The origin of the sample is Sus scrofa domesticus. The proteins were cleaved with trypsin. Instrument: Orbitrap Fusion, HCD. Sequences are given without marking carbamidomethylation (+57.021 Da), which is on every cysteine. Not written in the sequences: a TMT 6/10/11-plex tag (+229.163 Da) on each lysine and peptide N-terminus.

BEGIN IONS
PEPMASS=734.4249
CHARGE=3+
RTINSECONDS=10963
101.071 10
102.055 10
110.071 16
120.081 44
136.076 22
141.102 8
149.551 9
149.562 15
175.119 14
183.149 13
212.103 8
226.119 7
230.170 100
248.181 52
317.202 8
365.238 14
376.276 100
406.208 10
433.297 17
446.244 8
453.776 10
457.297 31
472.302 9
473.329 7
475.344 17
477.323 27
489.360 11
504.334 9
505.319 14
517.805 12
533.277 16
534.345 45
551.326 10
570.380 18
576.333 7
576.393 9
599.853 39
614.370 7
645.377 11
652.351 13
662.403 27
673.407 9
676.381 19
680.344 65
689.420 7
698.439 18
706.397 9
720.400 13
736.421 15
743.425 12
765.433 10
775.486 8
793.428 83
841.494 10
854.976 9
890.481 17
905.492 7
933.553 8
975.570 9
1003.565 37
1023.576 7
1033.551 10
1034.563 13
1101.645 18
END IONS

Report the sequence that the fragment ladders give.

For the precursor at m/z 734.4249 in charge state 3+, the neutral mass is 2200.253 Da.

From the C-terminus, the y series, with water plus one proton (19.018) as its origin:
y1 376.276: +357.258 = K(+229.16)
y2 477.323: +101.047 = T
y3 534.345: +57.022 = G
y4 662.403: +128.058 = Q
y5 775.486: +113.083 = L/I
y7 933.553: +158.067 = perhaps A + S, or G + T (order unknown)
y9 1101.645: +168.092 = perhaps A + P (order unknown)
The gap from the last y ion to the whole peptide (MH+) is 1099.62, which corresponds to an unassigned stretch

b series from the N-terminal end, starting value H+ (1.007):
b1 317.202: +316.195 = S with the terminal +229.16
b2 446.244: +129.042 = E
b3 533.277: +87.033 = S
b4 680.344: +147.067 = F
b5 793.428: +113.084 = L/I
b6 890.481: +97.053 = P
b7 1003.565: +113.084 = L/I

The complement of y 1101.645 lies 97.06 from b 1003.565: P

These singly charged ions give only part of the sequence: SESFLPLP[gap 168.092][gap 158.067]LQGTK. Mass does not tell L from I, so L stands for either.

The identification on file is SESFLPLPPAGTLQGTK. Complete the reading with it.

168.092: PA, 168.090 by calculation
158.067: GT, 158.069 by calculation
Whole peptide: calculated 2200.251 Da, measured 2200.253.

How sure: 0.99
Peak assignments: {"101.071": "imm Q", "102.055": "imm E", "120.081": "imm F", "226.119": "int. PAG", "230.170": "cleaved tag", "317.202": "b1", "376.276": "y1", "446.244": "b2", "477.323": "y2", "533.277": "b3", "534.345": "y3", "551.326": "y9++", "599.853": "y10++", "645.377": "y4-NH3", "652.351": "a4", "662.403": "y4", "680.344": "b4", "765.433": "a5", "775.486": "y5", "793.428": "b5", "890.481": "b6", "933.553": "y7", "975.570": "a7", "1003.565": "b7", "1101.645": "y9"}